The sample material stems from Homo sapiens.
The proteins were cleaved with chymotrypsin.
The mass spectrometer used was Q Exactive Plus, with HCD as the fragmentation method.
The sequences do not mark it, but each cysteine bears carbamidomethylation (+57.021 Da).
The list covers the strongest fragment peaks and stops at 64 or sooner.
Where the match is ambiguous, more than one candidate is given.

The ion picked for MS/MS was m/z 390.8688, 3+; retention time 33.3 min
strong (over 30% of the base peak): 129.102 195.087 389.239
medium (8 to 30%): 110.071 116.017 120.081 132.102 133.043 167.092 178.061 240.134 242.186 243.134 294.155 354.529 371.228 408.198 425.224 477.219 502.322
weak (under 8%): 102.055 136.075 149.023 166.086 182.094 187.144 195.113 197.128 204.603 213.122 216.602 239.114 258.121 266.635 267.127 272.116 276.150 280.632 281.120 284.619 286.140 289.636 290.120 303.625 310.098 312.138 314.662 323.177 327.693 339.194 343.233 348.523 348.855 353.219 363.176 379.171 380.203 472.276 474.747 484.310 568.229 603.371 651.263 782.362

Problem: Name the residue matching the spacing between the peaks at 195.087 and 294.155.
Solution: That is a gap of 99.068, so it matches valine (V) (residue mass 99.068).

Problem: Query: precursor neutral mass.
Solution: Take the m/z, subtract 1.00728, multiply what remains by 3, and you get 1169.585 Da.

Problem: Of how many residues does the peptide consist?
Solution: Length: 10 residues.

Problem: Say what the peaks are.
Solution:
  102.055 immonium E
  110.071 immonium H
  132.102 y1
  133.043 immonium C(cam)
  167.092 a2
  195.087 b2
  204.603 b4 2+
  242.186 internal IK
  243.134 y2-H2O
  284.619 b5 2+
  294.155 b3
  343.233 internal TIK
  371.228 y3-H2O
  380.203 a4
  389.239 y3
  408.198 b4
  472.276 internal TIKE
  484.310 y4-H2O
  502.322 y4
  568.229 b5
  603.371 y5
  651.263 b6-H2O
  782.362 b7

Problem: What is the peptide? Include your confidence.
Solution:
  GHVNCTIKEL (near certain, 99%)

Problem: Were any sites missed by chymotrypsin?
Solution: Zero missed sites.

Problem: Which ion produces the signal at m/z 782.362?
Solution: The peak at m/z 782.362 is assigned to b7, which represents the first 7 residues (GHVNCTI), charge 1+.

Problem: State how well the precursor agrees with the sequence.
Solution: The computed m/z is 390.8694; the error is therefore -1.5 ppm.